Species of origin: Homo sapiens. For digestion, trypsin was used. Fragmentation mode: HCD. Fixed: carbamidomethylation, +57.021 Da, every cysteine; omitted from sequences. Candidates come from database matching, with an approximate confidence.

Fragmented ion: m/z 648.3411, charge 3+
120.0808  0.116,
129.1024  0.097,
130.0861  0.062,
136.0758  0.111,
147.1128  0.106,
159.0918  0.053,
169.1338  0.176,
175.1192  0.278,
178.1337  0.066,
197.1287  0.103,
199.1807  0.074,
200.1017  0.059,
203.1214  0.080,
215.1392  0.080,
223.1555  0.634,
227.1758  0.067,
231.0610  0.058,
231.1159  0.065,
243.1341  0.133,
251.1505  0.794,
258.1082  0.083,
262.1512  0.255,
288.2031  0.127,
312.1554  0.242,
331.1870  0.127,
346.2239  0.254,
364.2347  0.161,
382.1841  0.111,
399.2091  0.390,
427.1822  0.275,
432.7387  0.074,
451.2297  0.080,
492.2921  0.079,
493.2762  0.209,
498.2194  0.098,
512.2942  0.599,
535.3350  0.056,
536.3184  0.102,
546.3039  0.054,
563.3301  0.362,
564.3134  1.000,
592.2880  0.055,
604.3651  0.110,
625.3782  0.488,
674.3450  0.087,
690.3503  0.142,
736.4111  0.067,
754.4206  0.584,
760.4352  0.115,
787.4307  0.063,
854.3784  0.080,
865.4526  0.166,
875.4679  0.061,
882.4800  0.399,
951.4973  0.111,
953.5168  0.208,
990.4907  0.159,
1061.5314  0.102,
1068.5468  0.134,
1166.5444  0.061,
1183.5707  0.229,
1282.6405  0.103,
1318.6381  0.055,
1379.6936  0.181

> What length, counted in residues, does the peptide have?
Its length is 17 residues.

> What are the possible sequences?
HLLQ(+0.98)APVDDAQEILHSR
Est. probability: 99%

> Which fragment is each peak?
| m/z | ion |
|---|---|
| 169.1338 | internal PV-CO |
| 175.1192 | y1 |
| 197.1287 | internal PV |
| 199.1807 | internal LL-CO |
| 200.1017 | internal AQ |
| 215.1392 | internal LQ(+0.98)-CO |
| 223.1555 | a2 |
| 227.1758 | internal LL |
| 231.0610 | internal DD |
| 243.1341 | internal LQ(+0.98) |
| 251.1505 | b2 |
| 258.1082 | internal QE |
| 262.1512 | y2 |
| 312.1554 | internal PVD |
| 331.1870 | b6++ |
| 346.2239 | b3-H2O |
| 364.2347 | b3 |
| 382.1841 | y3-NH3 |
| 399.2091 | y3 |
| 427.1822 | internal PVDD |
| 432.7387 | y7-H2O++ |
| 493.2762 | b4 |
| 498.2194 | internal PVDDA |
| 512.2942 | y4 |
| 536.3184 | a5 |
| 546.3039 | b5-H2O |
| 564.3134 | b5 |
| 592.2880 | y10++ |
| 625.3782 | y5 |
| 690.3503 | y12++ |
| 736.4111 | y6-H2O |
| 754.4206 | y6 |
| 760.4352 | b7 |
| 865.4526 | y7-NH3 |
| 875.4679 | b8 |
| 882.4800 | y7 |
| 953.5168 | y8 |
| 990.4907 | b9 |
| 1061.5314 | b10 |
| 1068.5468 | y9 |
| 1166.5444 | y10-NH3 |
| 1183.5707 | y10 |
| 1282.6405 | y11 |
| 1318.6381 | b12 |
| 1379.6936 | y12 |

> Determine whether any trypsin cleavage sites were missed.
Missed cleavages: none.

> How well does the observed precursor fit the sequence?
With a calculated m/z of 648.3376, the error comes to +5.5 ppm.

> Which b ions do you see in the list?
b2, b3, b4, b5, b6, b7, b8, b9, b10 and b12.

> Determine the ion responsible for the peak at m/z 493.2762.
Peak m/z 493.2762 -> b4: the first 4 residues (HLLQ), charge 1+.